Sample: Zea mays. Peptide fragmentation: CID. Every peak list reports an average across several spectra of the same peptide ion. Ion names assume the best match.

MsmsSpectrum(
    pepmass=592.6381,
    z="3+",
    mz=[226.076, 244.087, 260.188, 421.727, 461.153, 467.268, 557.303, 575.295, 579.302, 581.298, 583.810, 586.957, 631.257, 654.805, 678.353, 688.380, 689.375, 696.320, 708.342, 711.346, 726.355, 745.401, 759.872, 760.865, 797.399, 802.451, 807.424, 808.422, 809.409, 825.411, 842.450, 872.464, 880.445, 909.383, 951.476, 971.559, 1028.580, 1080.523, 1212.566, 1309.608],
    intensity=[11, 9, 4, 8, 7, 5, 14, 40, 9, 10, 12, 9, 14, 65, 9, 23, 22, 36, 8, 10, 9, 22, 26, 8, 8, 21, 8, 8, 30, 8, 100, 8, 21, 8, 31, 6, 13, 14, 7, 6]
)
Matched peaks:
y4	581.30
y5 +N(deam)	696.32
y6 +L	809.41
y7 +A	880.45
y8 +A	951.48
y9 +E	1080.52
y11++ +PM	654.81
y12++ +L	711.35
y13++ +P	759.87
b7	825.41
b6-H2O	678.35
parent-NH3+++	586.96
Interpretation: EKPLPMEAALN(deam)DYKR
Confidence: 99%
Also possible: nothing close
Modified residues: deamidation on N11; Molecular formula: C78H126N20O25S; Monoisotopic mass: 1774.8924 Da; Protein match: 4-hydroxy-7-methoxy-3-oxo-3,4-dihydro-2H-1,4-benzoxazin-2-yl glucoside beta-D-glucosidase 2, chloroplastic (GLU2, Q41761); Residues: 467-481